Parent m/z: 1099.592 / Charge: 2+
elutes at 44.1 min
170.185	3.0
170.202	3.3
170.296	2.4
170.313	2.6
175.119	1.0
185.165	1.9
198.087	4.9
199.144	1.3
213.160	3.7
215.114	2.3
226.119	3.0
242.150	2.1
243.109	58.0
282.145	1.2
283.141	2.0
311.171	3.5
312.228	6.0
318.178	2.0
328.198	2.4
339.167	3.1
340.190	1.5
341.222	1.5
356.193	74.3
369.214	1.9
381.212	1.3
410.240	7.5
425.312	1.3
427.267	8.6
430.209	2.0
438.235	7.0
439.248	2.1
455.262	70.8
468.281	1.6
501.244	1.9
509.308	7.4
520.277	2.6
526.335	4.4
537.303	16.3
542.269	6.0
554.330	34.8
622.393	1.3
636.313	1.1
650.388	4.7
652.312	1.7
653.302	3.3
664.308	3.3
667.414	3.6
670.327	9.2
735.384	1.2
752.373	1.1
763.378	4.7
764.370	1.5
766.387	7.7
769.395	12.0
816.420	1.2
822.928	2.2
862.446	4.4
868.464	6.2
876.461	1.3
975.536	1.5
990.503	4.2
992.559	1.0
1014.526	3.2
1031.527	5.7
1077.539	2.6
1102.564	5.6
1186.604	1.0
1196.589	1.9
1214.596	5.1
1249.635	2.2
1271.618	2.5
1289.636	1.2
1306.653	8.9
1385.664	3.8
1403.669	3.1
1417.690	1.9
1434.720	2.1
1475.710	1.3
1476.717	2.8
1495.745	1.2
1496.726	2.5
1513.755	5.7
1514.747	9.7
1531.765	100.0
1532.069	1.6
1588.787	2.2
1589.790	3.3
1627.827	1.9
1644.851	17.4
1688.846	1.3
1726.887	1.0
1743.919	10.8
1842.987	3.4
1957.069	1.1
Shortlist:
  [Carbamidomethyl]-GQLVVIPQGFAYVVQSHGNK, 0.65
Neutral mass: 2197.169 Da
Ion assignments:
185.165  int(LV-28)
199.144  int(VV)
213.160  int(LV)
215.114  a2
226.119  int(PQ)
242.150  int(QL)
243.109  b2
283.141  int(PQG)
312.228  int(LVV)
318.178  y3
328.198  a3
339.167  b3-17
356.193  b3
425.312  int(LVVI)
427.267  a4
430.209  int(PQGF)
438.235  b4-17
455.262  b4
501.244  int(PQGFA)
526.335  a5
537.303  b5-17
542.269  y5
554.330  b5
650.388  b6-17
652.312  y6-18
653.302  y6-17
664.308  int(PQGFAY)
667.414  b6
670.327  y6
752.373  y7-17
766.387  y14(2+)
769.395  y7
822.928  y15(2+)
868.464  y8
1031.527  y9
1102.564  y10
1249.635  y11
1289.636  y12-17
1306.653  y12
1417.690  y13-17
1434.720  y13
1513.755  y14-18
1514.747  y14-17
1531.765  y14
1627.827  y15-17
1644.851  y15
1842.987  y17

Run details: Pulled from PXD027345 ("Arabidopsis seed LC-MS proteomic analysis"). Sample origin: Arabidopsis thaliana. Sample details: strain: Columbia-0; material: germinating seeds; genotype: wild type; extract: total protein, chloroform/methanol precipitation, tryptic digest. Protease used: trypsin. Fragmentation was carried out by HCD, with Q Exactive HF as the instrument.